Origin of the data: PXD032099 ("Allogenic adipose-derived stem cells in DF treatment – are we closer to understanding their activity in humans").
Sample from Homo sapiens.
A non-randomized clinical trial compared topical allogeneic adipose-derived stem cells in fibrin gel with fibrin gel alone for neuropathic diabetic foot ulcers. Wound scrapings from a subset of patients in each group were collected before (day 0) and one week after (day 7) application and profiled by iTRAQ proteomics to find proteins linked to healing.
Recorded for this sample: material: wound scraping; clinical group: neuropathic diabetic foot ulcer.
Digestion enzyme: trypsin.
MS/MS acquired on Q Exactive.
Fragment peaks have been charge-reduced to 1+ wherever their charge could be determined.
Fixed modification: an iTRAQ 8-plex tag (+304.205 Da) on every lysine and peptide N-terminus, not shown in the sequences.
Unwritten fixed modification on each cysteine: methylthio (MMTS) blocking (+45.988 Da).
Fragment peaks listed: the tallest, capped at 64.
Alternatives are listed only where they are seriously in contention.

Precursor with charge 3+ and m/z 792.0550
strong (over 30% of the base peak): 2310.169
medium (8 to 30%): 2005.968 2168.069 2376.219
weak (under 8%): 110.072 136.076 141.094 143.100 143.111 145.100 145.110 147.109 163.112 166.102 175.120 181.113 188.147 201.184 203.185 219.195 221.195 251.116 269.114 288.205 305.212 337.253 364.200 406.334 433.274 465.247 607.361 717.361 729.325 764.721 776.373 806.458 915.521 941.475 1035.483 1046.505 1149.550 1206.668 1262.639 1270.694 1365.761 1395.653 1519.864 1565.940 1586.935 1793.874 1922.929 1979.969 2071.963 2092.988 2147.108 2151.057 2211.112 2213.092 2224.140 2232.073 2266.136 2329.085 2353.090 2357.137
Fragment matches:
mz,ion
269.114,y2 +SY
941.475,y9
1395.653,y14
776.373,y15²⁺ +R
1793.874,y17 +LE
1922.929,y18 +E
717.361,b10²⁺
915.521,b5-CH4SO
136.076,Imm-Y
305.212,cleaved tag
Rank 1: M[Oxidation]ELERPGGNEITRGGSTSY [70%]; alternatively anything else [30%]